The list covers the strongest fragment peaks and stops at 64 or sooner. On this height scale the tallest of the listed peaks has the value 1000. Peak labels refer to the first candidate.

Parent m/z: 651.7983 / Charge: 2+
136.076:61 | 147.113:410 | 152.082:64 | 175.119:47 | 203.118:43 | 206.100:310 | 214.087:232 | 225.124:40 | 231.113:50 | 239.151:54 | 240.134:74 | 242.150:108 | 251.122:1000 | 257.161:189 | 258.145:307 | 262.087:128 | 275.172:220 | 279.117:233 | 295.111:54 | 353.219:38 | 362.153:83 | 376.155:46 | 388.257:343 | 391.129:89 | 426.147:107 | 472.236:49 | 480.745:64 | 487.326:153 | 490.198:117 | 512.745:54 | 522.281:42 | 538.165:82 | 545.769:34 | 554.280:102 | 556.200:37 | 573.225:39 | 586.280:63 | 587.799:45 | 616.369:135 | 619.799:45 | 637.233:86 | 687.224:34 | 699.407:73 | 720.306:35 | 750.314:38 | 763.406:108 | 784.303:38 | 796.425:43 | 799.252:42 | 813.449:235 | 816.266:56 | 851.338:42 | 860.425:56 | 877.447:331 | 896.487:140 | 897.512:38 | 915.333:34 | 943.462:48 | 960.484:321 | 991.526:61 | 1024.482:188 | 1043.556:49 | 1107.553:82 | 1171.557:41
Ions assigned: 147.113 is y1, 275.172 is y2, 388.257 is y3, 487.326 is y4, 616.369 is y5, 763.406 is y6, 877.447 is y7, 1024.482 is y8, 512.745 is y8++, 1171.557 is y9, 586.280 is y9++, 279.117 is b2, 257.161 is y2-H2O, 258.145 is y2-NH3, 699.407 is y6-CH4SO, 813.449 is y7-CH4SO, 860.425 is y7-NH3, 960.484 is y8-CH4SO, 480.745 is y8-CH4SO++, 1107.553 is y9-CH4SO, 554.280 is y9-CH4SO++, 362.153 is b3-CH4SO, 799.252 is b6-NH3, 251.122 is a2, 619.799 is prec-CH4SO++, 242.150 is LQ internal, 262.087 is M(+15.99)N internal, 295.111 is FM(+15.99) internal, 376.155 is M(+15.99)EV internal, 391.129 is NM(+15.99)E internal, 490.198 is NM(+15.99)EV internal, 538.165 is M(+15.99)NM(+15.99)E internal
Hits: {"MFM(+15.99)NM(+15.99)EVLQK": "almost certain, 99%"}
PTMs: oxidation on M3 and oxidation on M5 | Precursor error: +0.2 ppm | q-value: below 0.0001

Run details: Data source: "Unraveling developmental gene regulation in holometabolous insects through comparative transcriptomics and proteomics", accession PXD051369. Sample source (organism): Bombyx mori. Experimental condition: material: whole animal; time: pupa, day 3 post-pupation; stage: pupa. Digested with trypsin. The instrument in this experiment was Orbitrap Exploris 480; ions were fragmented by HCD.